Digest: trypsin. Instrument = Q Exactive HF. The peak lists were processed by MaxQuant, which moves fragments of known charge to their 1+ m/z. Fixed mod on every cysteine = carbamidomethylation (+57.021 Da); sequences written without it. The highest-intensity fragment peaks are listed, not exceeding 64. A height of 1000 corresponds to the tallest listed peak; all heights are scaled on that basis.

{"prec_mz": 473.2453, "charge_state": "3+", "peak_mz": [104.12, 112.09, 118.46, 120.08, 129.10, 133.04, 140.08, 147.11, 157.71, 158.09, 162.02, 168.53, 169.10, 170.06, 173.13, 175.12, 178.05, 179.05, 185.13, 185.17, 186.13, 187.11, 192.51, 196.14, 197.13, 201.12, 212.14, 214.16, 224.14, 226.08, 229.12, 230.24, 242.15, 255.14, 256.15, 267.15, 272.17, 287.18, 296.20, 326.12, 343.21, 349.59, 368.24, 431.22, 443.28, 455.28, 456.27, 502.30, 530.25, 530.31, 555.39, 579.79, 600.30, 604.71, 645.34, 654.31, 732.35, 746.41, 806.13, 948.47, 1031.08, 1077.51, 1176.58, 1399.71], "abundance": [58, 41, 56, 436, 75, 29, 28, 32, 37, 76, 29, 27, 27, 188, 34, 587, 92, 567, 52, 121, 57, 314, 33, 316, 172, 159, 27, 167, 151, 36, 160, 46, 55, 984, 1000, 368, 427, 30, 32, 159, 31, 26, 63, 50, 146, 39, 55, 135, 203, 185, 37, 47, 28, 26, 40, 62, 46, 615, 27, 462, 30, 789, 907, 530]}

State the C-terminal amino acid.
Residue: arginine (R).

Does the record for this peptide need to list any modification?
None.

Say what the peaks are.
m/z 112.09: Imm-R-NH3
m/z 158.09: y1-NH3
m/z 175.12: y1
m/z 214.16: a2
m/z 224.14: b2-H2O
m/z 242.15: b2
m/z 431.22: y7^2+
m/z 530.25: y9-H2O^2+
m/z 579.79: y10-H2O^2+
m/z 645.34: y11^2+
m/z 654.31: b6-H2O
m/z 746.41: y6
m/z 948.47: y8
m/z 1077.51: y9
m/z 1176.58: y10

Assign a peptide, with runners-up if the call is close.
QLVESDMNGLRR
Reliability: high, 99%

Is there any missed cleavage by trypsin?
The enzyme failed to cut after R11, giving a count of 1.

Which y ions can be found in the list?
y1, y6, y7, y8, y9, y10 and y11.

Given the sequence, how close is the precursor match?
The theoretical value, m/z 473.2454, yields a relative error of -0.2 ppm.

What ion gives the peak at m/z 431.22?
The ion observed at m/z 431.22 is y7^2+. It represents the last 7 residues (DMNGLRR), charge 2+.